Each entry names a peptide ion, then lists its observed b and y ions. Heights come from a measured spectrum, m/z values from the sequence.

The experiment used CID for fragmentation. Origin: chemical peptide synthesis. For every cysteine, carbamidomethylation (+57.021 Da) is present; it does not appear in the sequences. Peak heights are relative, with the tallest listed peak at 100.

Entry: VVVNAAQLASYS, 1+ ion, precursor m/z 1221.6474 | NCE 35
483.293 2 b5
554.330 7 b6
668.325 11 y6
682.388 7 b7
795.472 22 b8
866.509 51 b9
953.541 24 b10
1023.511 4 y10
1116.605 100 b11

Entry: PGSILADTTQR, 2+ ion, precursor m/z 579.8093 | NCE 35
175.119 2 y1
242.114 13 b3
303.178 3 y2
355.198 18 b4
402.714 2 y7^2
404.225 9 y3
468.282 28 b5
505.273 33 y4
539.319 15 b6
620.300 49 y5
654.346 20 b7
691.337 100 y6
755.393 3 b8
804.421 85 y7
856.441 1 b9
917.505 11 y8
984.500 3 b10
1004.537 14 y9
1061.559 9 y10

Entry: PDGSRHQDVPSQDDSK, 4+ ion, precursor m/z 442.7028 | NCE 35
213.087 3 b2
234.145 82 y2
296.632 9 y5^2
298.467 21 b8^3
331.490 53 b9^3
349.172 6 y3
363.841 18 b10^3
388.675 35 y7^2
389.683 12 b7^2
392.851 71 b11^3
435.537 9 b12^3
447.197 71 b8^2
464.199 47 y4
473.880 9 b13^3
496.731 100 b9^2
500.234 44 y13^3
512.222 24 b14^3
513.242 26 b5
545.257 6 b10^2
557.584 6 y15^3
588.773 15 b11^2
592.257 18 y5
652.803 6 b12^2
679.289 6 y6
710.316 3 b13^2
776.342 15 y7

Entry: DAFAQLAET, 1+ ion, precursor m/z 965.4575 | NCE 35
334.140 1 b3
405.177 2 b4
533.235 4 b5
561.288 3 y5
632.325 2 y6
646.320 19 b6
717.357 41 b7
779.393 3 y7
846.399 100 b8
850.430 2 y8

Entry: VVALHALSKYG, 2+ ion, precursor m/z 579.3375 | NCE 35
199.144 9 b2
239.103 15 y2
260.666 2 b5^2
270.181 14 b3
284.160 2 y5^2
367.198 6 y3
383.265 4 b4
388.208 13 y7^2
444.751 7 y8^2
454.230 12 y4
460.290 13 b9^2
480.269 42 y9^2
520.324 16 b5
529.803 11 y10^2
541.821 100 b10^2
567.314 13 y5
591.361 10 b6
638.351 23 y6
704.445 24 b7
775.410 34 y7
791.477 19 b8
888.494 11 y8
919.572 36 b9
959.531 23 y9

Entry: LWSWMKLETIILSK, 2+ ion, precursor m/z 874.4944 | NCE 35
300.171 9 b2
347.229 19 y3
387.203 11 b3
402.247 2 y7^2
458.789 3 y8^2
460.313 17 y4
473.254 3 b7^2
522.837 7 y9^2
537.776 3 b8^2
573.397 10 y5
588.299 5 b9^2
644.842 5 b10^2
674.445 25 y6
681.397 22 y11^2
701.384 2 b11^2
704.323 9 b5
724.913 100 y12^2
757.926 2 b12^2
801.442 14 b13^2
803.487 37 y7
817.952 17 y13^2
832.417 10 b6
916.571 57 y8
945.502 16 b7
1044.666 49 y9
1074.544 18 b8
1175.707 48 y10
1288.676 21 b10
1361.786 18 y11
1401.760 22 b11
1448.818 29 y12
1514.844 16 b12
1601.876 6 b13

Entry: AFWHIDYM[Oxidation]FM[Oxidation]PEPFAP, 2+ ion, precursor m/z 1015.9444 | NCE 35
431.229 7 y4
542.251 3 b4
560.271 2 y5
657.324 6 y6
736.312 1 b11^2
770.362 2 b6
804.360 2 y7
849.360 3 b13^2
922.894 18 b14^2
933.425 5 b7
958.413 100 b15^2
980.426 5 y15^2
1080.461 3 b8
1098.464 3 y9
1227.529 2 b9
1261.527 2 y10
1374.565 15 b10
1376.554 1 y11
1471.617 2 b11
1600.660 13 b12
1697.713 2 b13

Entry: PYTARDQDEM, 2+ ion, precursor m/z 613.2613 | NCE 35
261.123 30 b2
279.101 25 y2
362.171 10 b3
397.161 5 y6^2
416.701 15 b7^2
433.208 5 b4
474.215 75 b8^2
522.186 25 y4
538.736 100 b9^2
564.735 15 y9^2
589.309 55 b5
637.213 20 y5
704.336 20 b6
793.315 10 y6
832.395 20 b7
864.352 25 y7
947.422 35 b8
965.399 70 y8
1076.464 15 b9
1128.463 10 y9